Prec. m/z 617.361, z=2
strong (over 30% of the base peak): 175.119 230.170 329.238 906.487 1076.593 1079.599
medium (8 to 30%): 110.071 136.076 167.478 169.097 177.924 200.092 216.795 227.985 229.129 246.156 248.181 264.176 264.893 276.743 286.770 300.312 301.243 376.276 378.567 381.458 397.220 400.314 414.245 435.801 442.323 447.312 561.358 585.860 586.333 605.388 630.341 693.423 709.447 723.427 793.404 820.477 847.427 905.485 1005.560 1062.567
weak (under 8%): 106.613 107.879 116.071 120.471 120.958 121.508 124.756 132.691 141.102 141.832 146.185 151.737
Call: (tmt)-VIYSQPAAR
Reliability: 0.98
Modifications: a TMT 6/10/11-plex tag on the N-terminus
Explained intensity: 38%
Backbone bonds with an ion: 6 of 8
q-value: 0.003
From protein: Junctional adhesion molecule A (F11R, A0A8I3Q8L7)
Precursor neutral mass: 1232.707 Da
Order not shown by the fragments: S4-Q5, P6-A7
Peak assignments:
- 136.08: Y immonium
- 175.12: y_1
- 229.13: y_2-NH3
- 230.17: intact tag
- 246.16: y_2
- 301.24: a_1
- 329.24: b_1
- 397.22: y_4-NH3
- 414.25: y_4
- 442.32: b_2
- 605.39: b_3
- 820.48: b_5
- 905.49: y_8

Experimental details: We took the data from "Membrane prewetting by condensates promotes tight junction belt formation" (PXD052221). The analysed material came from Canis lupus familiaris. Protein digestion was performed with trypsin. The spectra were recorded on Orbitrap Fusion Lumos.